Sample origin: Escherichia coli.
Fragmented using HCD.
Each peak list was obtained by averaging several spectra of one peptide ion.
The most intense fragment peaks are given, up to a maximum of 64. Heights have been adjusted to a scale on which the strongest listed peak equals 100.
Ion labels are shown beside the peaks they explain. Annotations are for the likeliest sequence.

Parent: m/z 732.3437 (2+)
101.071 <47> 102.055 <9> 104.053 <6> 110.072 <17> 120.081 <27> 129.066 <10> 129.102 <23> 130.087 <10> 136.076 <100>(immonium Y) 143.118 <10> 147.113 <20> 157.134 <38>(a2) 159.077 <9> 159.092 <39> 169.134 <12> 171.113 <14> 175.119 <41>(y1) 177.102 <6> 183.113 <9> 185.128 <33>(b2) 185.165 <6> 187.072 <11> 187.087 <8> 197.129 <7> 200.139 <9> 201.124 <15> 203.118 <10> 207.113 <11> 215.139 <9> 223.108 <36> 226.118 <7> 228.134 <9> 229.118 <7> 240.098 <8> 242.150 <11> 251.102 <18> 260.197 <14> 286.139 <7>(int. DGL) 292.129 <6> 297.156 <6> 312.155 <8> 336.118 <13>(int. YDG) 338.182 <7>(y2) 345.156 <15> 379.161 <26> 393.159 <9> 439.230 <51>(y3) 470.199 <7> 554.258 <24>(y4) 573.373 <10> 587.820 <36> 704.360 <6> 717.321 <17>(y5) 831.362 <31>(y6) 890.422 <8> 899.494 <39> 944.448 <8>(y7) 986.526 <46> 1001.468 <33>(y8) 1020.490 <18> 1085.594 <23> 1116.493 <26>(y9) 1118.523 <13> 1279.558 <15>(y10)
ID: LAYDGLNYN(deam)TYR
Confidence: 99%
Formula: C66H94N16O22 | Bond coverage: 10 of 11 | Protein: Chaperone SurA (surA, P0ABZ6) | Location: 118-129 | Protein's organism: Escherichia coli | Stretches of unproven order: L1-A2